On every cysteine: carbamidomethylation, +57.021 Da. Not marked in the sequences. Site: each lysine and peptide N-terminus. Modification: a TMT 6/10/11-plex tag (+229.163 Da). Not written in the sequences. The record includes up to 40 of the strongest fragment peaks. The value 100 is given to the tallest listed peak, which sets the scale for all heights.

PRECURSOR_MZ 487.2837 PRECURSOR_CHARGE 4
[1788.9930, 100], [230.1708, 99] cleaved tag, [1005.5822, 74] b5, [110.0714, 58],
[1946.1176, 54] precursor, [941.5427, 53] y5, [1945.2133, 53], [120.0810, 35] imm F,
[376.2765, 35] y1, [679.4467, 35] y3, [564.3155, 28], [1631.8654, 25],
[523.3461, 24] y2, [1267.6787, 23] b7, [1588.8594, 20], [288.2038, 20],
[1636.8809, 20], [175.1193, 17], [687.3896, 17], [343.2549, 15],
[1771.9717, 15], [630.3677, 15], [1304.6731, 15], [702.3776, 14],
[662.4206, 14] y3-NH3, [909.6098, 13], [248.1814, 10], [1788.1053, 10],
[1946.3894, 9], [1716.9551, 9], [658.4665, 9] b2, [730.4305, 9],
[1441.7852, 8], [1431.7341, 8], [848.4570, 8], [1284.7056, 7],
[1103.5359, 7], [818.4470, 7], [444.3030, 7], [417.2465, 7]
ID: AKMTDFDRFK
Posterior probability: 99%
Other possibilities: none in contention
Modifications: only the fixed ones | Calculated monoisotopic mass: 1945.1064 Da | Error: -0.4 ppm | Share of listed intensity explained: 45% | Bonds covered: 5 of 9 | Source protein: Large ribosomal subunit protein eL14 (RPL14, P50914) | Position in protein: 102-111 | Observed mass: 1945.106 Da | Stretches of unproven order: A1-K2, M3-D5, F6-D7

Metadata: The sample analysed here came from Homo sapiens. Conditions of this sample: strain: iPSC line with NKX2-1 GFP and SFTPC tdTomato reporters; material: iPSC-derived alveolar epithelial type 2 cells; genotype: doxycycline-inducible KRAS G12D in AAVS1; extract: whole proteome; tmt mix: doxycycline vs vehicle. The digesting enzyme was trypsin. The data come from Q Exactive HF-X. Fragment peaks have been charge-reduced to 1+ wherever their charge could be determined.